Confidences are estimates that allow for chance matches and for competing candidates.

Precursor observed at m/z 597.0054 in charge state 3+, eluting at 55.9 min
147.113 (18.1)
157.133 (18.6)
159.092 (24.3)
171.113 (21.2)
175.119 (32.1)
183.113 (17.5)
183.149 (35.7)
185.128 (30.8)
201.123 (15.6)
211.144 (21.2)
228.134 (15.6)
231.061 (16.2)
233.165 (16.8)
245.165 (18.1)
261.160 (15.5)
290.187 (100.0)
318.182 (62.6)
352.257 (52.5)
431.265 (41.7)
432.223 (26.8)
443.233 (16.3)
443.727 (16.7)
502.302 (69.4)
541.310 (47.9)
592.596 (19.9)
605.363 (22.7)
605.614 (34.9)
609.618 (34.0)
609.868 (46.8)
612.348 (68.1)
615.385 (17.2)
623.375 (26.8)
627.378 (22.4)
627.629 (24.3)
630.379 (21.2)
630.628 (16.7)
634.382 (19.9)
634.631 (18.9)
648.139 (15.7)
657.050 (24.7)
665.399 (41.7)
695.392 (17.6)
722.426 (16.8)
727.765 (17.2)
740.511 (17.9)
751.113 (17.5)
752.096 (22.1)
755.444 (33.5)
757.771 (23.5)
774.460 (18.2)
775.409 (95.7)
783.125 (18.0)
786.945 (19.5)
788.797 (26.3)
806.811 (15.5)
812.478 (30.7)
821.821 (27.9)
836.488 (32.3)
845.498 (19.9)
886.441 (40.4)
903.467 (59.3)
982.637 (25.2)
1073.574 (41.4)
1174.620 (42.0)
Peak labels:
- y1, 147.113
- y5, 541.310
- y6, 612.348
- y7, 775.409
- y8, 903.467
- y10, 1073.574
- y11, 1174.620
- b1, 171.113
- b2, 318.182
- b3, 431.265
- b4, 502.302
- b5, 615.385
- y8-NH3, 886.441
- y8-H2O++, 443.233
- y8-NH3++, 443.727
- b7-H2O, 755.444
- a2, 290.187
- int. IA-CO, 157.133
- int. IA, 185.128
- int. FI-CO, 233.165
- int. FI, 261.160
First choice: [Carbamidomethyl]-LFIALTGIQYAGSHLK
Estimated confidence: very likely, 90%
Not ruled out: -
Modified residues: carbamidomethylation on the N-terminus | Backbone bonds with an ion: 11 of 15 | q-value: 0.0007 | Order taken from the database: G7-I8, G12-L15

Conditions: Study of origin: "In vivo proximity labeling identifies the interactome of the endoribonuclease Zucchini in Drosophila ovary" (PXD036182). Species of origin: Drosophila melanogaster. Conditions of this sample: material: ovary; genotype: transgenic Zucchini-TurboID; treatment: bait: Zucchini-TurboID; extract: streptavidin-enriched biotinylated peptides. Peptides were generated by digestion with trypsin. Run on Orbitrap Eclipse, fragmented with HCD.